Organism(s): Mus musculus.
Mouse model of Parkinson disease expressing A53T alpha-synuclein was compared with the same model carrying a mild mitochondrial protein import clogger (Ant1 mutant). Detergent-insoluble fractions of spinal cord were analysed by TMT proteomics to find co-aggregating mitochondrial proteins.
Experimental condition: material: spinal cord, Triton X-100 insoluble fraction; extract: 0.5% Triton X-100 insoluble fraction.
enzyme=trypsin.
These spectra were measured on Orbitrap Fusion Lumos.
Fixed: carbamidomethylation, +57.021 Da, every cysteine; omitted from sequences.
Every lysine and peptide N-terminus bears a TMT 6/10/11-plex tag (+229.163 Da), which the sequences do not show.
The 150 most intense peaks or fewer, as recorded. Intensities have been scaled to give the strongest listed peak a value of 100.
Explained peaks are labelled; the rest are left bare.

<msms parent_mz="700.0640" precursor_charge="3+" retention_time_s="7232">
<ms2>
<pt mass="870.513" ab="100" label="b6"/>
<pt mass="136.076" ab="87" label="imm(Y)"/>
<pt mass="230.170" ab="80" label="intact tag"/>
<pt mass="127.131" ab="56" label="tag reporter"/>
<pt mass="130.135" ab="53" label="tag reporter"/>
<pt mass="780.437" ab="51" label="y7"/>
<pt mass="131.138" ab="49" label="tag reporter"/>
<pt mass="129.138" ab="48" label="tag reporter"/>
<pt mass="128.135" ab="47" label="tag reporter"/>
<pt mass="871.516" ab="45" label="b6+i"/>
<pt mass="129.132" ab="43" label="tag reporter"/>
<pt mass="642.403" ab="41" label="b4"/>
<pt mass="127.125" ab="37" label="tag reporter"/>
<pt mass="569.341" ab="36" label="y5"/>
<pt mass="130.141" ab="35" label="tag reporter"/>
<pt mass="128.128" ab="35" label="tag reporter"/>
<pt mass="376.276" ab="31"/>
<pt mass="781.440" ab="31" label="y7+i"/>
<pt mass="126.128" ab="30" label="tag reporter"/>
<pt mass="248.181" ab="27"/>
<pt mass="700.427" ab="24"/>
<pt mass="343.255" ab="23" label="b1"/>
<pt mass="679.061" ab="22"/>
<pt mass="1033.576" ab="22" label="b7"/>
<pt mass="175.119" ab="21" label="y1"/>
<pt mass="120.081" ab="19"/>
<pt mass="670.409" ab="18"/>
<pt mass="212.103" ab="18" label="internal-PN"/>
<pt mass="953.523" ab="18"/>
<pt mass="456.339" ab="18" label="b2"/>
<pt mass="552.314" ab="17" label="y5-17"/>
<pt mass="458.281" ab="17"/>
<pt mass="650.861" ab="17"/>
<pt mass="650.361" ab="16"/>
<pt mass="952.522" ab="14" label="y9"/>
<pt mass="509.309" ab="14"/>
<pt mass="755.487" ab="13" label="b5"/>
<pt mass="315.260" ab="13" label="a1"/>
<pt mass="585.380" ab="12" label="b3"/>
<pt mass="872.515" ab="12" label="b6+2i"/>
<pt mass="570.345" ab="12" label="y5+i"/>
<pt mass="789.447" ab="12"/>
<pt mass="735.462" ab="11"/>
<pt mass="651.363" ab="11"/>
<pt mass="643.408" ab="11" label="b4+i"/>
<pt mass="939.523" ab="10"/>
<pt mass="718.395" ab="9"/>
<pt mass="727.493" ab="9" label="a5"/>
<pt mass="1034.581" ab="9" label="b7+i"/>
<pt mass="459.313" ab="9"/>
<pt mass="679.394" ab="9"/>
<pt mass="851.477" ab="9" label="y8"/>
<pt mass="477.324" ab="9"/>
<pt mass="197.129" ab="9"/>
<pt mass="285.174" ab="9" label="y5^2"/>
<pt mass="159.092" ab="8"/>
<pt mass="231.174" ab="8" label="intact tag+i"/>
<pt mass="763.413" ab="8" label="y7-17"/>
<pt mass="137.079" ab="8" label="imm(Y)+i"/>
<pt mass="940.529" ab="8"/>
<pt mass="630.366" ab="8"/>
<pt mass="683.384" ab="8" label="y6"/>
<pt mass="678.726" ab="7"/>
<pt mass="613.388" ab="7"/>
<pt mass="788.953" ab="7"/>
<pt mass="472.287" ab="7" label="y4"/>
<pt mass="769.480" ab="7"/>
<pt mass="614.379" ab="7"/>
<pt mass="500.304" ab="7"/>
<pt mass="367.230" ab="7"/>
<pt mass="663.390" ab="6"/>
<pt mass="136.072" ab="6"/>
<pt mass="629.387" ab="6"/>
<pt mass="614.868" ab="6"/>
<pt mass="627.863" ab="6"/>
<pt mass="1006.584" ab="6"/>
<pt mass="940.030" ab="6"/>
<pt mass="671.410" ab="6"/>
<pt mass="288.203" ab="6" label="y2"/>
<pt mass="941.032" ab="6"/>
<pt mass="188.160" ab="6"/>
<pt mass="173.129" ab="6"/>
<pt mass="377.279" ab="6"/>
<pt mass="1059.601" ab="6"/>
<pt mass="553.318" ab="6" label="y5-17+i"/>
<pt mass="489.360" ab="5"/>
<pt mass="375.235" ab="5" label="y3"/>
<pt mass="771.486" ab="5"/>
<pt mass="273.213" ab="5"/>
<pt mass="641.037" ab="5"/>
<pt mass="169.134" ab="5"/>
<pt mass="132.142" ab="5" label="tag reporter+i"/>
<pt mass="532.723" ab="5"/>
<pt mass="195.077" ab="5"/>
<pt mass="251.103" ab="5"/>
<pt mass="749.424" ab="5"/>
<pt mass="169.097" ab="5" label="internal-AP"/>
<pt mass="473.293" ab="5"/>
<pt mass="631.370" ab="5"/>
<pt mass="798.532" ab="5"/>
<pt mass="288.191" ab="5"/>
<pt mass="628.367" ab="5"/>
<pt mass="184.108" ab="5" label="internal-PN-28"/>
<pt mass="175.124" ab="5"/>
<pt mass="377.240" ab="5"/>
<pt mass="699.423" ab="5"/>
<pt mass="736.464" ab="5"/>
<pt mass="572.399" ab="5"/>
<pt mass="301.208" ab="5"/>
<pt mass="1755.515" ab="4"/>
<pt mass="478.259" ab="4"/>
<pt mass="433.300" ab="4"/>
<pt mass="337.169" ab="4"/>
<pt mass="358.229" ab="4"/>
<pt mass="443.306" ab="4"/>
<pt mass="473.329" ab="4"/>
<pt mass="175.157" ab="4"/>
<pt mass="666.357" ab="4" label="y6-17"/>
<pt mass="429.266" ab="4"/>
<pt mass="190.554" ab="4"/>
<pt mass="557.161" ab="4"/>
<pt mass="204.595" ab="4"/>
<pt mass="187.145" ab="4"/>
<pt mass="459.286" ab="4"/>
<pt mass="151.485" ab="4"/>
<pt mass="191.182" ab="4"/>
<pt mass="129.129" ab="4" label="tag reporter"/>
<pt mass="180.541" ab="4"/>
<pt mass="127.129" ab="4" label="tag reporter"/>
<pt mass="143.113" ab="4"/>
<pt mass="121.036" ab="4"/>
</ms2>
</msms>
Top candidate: LLEGLDYLTAPNPPSIR - very strong
Mods: only the fixed ones
Molecular formula: C93[13C]4H157N22[15N]O28
Calculated mass: 2097.1673 Da
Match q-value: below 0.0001
Species: Mus musculus
Measured neutral mass: 2097.170 Da